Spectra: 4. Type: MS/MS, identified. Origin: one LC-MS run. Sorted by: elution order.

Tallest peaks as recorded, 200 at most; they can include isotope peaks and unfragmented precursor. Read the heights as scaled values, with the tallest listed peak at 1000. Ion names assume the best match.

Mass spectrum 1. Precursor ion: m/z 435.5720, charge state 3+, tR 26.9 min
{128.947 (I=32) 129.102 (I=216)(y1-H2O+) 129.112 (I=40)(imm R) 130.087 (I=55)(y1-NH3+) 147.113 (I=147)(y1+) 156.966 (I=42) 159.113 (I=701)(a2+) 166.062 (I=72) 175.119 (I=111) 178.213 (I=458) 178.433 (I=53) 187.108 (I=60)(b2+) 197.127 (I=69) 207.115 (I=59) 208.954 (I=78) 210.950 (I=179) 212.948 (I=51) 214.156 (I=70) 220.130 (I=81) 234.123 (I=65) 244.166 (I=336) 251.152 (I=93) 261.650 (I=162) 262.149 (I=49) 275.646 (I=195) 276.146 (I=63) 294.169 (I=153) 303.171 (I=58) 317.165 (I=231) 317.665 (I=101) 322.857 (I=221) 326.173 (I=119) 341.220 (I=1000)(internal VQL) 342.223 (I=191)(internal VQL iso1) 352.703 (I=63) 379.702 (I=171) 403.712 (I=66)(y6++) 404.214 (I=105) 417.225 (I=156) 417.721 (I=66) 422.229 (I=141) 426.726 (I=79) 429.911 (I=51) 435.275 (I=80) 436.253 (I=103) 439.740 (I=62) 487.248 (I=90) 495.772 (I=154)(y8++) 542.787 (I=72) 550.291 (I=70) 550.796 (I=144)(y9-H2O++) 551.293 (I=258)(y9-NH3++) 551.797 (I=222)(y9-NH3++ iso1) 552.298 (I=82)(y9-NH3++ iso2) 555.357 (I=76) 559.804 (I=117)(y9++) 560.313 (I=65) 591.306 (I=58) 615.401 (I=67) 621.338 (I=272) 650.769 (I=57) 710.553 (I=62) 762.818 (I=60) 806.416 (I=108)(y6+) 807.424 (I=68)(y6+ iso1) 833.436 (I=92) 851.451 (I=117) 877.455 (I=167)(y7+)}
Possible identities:
1. SVQLAEKRMDK (prob. 99%)
Share of listed intensity explained: 41% | Observed mass: 1303.694 Da | Residues the ladder does not order: S1-V2, E6-D10

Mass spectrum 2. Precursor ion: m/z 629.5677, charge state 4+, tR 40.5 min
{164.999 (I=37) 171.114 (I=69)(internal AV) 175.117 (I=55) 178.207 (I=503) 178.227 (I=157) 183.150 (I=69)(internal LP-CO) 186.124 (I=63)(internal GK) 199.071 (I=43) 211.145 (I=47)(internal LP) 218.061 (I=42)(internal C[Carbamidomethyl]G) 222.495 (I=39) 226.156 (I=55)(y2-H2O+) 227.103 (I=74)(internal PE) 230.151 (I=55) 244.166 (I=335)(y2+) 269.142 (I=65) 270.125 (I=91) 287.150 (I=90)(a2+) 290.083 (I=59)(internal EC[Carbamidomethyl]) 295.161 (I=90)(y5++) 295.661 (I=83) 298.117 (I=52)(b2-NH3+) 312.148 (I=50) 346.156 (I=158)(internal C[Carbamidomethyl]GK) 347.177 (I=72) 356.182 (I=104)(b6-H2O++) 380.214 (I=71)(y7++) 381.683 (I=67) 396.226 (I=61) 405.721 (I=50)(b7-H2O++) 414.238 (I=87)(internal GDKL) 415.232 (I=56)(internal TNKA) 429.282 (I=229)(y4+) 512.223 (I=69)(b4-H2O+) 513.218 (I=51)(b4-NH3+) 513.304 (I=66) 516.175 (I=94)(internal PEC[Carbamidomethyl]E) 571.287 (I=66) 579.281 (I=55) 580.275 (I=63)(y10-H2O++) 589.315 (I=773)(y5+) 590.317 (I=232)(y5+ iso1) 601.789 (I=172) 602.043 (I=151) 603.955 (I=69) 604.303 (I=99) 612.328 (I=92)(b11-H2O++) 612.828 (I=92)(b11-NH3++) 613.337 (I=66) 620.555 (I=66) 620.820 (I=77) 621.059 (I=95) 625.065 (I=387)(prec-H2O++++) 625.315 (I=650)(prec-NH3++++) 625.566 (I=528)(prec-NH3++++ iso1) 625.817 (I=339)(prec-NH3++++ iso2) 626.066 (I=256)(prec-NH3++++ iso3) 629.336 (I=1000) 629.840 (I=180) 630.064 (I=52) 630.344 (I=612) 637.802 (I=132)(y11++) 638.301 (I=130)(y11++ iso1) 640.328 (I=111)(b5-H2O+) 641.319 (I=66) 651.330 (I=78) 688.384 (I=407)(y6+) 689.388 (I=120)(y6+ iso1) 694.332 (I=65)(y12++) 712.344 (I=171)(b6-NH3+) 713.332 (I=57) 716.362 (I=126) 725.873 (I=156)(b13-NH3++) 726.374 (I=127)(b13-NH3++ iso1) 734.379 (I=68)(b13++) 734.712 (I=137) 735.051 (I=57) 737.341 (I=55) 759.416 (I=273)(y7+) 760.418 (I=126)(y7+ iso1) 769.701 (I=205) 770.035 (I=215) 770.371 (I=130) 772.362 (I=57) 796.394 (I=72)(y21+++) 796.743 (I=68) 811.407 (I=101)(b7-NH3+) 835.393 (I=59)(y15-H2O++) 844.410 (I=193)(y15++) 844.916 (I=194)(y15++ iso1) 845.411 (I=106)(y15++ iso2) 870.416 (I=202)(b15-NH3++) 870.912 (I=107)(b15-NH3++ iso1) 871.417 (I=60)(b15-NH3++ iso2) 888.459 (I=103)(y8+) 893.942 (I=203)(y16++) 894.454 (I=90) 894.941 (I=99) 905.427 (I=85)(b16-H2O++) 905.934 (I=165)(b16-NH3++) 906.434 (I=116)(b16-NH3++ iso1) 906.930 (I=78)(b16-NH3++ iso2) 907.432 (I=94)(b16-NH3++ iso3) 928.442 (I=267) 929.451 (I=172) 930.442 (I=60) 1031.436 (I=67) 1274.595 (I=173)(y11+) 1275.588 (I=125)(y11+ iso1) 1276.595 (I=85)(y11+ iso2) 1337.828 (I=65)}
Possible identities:
1. QWTNKAVGDKLPEC[Carbamidomethyl]EAVC[Carbamidomethyl]GKPK (prob. 99%)
Share of listed intensity explained: 61% | Observed mass: 2514.242 Da | Residues the ladder does not order: W2-A6, G8-K10, P12-E13, G19-K20, P21-K22

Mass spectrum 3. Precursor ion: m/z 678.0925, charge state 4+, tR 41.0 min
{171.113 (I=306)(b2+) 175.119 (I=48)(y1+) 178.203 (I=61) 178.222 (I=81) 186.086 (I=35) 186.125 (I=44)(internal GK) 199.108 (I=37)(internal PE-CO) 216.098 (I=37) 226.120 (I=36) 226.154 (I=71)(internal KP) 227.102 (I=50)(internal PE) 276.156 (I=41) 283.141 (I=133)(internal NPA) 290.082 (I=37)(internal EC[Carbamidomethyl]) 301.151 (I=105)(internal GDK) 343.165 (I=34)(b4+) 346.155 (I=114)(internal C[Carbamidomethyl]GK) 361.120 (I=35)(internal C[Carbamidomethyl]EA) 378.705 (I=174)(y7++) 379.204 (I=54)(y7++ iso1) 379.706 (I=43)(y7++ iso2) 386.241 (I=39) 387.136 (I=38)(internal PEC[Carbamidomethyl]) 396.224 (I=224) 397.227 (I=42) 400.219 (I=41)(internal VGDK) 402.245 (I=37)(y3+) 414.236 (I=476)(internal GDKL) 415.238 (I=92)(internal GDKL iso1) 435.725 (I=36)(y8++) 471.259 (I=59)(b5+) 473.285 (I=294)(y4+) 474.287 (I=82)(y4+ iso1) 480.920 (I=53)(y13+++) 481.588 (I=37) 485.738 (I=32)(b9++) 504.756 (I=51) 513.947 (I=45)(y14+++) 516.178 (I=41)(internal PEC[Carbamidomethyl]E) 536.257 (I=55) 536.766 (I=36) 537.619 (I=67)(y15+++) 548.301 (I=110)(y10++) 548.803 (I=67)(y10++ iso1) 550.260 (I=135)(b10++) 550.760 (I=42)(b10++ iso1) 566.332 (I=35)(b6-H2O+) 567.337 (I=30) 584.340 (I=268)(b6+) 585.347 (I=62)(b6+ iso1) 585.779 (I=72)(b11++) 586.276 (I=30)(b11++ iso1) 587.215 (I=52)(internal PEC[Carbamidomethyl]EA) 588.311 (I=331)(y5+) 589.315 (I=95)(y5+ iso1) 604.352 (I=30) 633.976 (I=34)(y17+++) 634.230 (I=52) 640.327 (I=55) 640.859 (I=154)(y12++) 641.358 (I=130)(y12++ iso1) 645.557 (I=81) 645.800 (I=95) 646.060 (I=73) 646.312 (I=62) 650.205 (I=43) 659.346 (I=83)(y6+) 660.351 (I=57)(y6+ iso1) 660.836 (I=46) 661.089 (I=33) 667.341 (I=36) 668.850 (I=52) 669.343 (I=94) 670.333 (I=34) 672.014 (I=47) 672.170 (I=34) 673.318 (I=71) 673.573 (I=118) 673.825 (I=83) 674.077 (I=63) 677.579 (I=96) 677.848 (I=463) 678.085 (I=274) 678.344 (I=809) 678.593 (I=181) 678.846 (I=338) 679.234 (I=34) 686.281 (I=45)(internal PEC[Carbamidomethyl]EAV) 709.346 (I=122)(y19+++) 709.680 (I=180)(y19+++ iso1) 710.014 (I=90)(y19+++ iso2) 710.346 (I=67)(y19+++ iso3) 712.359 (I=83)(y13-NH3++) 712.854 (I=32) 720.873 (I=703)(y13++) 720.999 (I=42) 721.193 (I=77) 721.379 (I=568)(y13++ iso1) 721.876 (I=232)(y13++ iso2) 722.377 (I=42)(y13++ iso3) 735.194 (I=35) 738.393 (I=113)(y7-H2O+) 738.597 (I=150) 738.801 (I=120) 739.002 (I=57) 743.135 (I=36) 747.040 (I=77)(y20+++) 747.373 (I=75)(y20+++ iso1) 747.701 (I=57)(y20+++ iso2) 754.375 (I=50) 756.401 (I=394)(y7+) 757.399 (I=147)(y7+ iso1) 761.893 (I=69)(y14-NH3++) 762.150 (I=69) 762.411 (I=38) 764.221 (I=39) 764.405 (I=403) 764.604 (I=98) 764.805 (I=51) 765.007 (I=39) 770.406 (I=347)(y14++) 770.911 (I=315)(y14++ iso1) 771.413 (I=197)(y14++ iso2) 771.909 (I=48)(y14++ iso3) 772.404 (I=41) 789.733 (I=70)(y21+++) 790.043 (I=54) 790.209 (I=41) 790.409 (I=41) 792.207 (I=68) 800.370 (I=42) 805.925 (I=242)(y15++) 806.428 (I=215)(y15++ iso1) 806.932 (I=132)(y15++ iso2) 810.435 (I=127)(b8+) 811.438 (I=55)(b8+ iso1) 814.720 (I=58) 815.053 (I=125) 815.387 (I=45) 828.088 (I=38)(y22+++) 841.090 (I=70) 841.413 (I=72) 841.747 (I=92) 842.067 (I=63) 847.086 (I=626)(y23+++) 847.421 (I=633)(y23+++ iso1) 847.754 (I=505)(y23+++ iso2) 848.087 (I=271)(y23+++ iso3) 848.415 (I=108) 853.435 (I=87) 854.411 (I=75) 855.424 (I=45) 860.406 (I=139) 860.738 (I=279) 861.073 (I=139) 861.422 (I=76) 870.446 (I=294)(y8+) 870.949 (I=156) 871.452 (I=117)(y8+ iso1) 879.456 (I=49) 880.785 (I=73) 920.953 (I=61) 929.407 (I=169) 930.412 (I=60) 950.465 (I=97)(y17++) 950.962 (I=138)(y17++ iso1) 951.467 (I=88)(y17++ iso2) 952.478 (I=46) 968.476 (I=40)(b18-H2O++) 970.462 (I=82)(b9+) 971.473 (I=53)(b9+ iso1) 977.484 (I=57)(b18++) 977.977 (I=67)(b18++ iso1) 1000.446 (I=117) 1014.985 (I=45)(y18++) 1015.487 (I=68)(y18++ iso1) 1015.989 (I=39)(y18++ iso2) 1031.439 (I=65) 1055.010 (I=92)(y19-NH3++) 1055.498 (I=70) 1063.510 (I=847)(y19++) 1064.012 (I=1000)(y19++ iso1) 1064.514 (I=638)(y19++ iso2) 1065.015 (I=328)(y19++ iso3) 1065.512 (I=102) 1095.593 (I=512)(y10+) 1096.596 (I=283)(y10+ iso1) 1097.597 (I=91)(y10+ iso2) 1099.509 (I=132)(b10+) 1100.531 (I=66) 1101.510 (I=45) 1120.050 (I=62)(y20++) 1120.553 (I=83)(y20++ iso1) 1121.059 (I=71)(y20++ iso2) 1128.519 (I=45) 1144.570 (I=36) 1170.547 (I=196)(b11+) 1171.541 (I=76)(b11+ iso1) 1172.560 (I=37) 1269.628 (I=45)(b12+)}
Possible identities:
1. AVGDKLPEC[Carbamidomethyl]EAVC[Carbamidomethyl]GKPKNPADAVQR (prob. 99%)
Share of listed intensity explained: 67% | Observed mass: 2708.341 Da | Residues the ladder does not order: A1-V2, G14-K15, P16-K17, V23-Q24

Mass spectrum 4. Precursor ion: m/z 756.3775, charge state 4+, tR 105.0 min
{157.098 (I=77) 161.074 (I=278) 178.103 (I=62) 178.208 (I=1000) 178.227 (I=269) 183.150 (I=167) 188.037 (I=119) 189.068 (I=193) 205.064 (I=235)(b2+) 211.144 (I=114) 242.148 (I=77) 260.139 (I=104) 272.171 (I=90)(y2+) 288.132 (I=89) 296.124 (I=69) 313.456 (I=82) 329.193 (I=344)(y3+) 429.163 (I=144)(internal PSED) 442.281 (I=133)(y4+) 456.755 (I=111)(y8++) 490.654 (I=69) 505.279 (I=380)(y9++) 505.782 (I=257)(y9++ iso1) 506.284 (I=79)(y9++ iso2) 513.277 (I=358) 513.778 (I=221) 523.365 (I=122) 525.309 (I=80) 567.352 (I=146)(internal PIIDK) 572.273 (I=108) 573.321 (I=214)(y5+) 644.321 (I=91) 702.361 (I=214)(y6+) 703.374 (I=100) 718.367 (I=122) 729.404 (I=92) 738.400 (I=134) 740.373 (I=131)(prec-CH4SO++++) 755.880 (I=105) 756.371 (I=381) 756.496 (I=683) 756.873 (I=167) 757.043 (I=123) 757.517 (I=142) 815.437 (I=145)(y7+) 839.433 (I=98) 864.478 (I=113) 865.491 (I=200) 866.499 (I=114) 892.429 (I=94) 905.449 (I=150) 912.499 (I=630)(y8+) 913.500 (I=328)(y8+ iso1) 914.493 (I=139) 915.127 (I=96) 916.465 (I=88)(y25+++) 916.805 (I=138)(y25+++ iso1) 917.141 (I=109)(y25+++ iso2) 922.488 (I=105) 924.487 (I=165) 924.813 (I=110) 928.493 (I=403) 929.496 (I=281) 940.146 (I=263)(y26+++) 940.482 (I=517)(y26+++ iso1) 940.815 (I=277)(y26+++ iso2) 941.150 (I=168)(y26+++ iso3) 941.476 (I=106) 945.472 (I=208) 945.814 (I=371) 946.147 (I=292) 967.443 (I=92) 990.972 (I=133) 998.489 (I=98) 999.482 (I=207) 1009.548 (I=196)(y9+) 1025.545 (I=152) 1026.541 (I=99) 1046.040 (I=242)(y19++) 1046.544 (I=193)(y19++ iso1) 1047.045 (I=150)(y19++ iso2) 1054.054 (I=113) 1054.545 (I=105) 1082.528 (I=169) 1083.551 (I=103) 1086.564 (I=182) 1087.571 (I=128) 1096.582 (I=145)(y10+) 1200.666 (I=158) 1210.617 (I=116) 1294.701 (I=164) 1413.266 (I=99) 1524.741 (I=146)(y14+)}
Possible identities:
1. GM[Oxidation]ADQDGLKPIIDKPSEDSPPLEMLGPR (prob. 90%)
Share of listed intensity explained: 36% | Taxon: Macaca mulatta | Observed mass: 3021.481 Da | Residues the ladder does not order: G1-M2, D4-K9, P10-K14, P15-D18, P27-R28

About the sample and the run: In terms of species, the sample is from Macaca mulatta. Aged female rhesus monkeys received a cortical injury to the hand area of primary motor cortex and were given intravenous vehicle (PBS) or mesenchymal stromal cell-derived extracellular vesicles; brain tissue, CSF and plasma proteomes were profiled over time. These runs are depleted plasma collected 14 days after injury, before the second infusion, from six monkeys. Cleaved with trypsin. Measured on Orbitrap Fusion Lumos (HCD).